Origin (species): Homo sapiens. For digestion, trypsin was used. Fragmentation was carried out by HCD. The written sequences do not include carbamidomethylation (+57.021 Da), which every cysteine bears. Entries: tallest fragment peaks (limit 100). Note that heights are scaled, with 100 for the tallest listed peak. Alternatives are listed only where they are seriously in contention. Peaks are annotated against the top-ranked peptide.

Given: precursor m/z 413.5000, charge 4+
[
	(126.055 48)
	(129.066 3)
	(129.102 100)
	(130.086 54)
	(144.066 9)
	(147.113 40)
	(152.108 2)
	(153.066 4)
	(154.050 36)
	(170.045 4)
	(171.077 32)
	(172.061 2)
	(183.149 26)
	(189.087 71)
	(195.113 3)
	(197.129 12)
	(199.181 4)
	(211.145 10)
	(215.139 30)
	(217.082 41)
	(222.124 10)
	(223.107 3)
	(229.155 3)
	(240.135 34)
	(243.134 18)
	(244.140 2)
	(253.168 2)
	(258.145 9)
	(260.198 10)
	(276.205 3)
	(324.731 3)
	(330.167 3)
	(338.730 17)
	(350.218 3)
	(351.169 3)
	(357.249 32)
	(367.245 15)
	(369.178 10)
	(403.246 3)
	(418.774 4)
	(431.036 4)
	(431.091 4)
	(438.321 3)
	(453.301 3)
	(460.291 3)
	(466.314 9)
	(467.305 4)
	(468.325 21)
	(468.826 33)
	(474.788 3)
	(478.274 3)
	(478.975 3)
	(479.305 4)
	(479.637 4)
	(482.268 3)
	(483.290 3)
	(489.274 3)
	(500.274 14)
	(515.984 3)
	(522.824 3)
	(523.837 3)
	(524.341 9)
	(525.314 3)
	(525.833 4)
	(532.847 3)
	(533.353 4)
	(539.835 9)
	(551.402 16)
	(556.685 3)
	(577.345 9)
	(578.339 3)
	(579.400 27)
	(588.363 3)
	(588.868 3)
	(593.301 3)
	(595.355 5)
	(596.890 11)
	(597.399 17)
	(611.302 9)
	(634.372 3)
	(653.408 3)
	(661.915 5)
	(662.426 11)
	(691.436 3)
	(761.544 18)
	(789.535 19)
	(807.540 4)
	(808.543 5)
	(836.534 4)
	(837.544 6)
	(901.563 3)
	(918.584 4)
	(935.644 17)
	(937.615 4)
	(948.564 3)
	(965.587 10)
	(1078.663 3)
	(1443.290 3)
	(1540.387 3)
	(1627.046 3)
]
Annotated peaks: 147.113 y1 | 260.198 y2 | 357.249 y3 | 935.644 y8 | 468.325 y8 2+ | 532.847 y9 2+ | 596.890 y10 2+ | 478.975 y12 3+ | 217.082 b2 | 330.167 b3 | 129.102 y1-H2O | 130.086 y1-NH3 | 523.837 y9-H2O 2+ | 189.087 a2 | 367.245 internal PLR | 466.314 internal PLRV | 500.274 internal ELEK | 579.400 internal PLRVI | 479.305 y12 3+ isotope | 479.637 y12 3+ 2nd isotope
Top hit: SELEKEPLRVIPLK [99%]
PTMs: none
Formula: C75H131N19O22
Theoretical neutral mass: 1649.9716 Da
Matched intensity: 43%
Source protein: Pleckstrin homology domain-containing family A member 1 (PLEKHA1, Q9HB21)
Location: 225-238
Taxon: Homo sapiens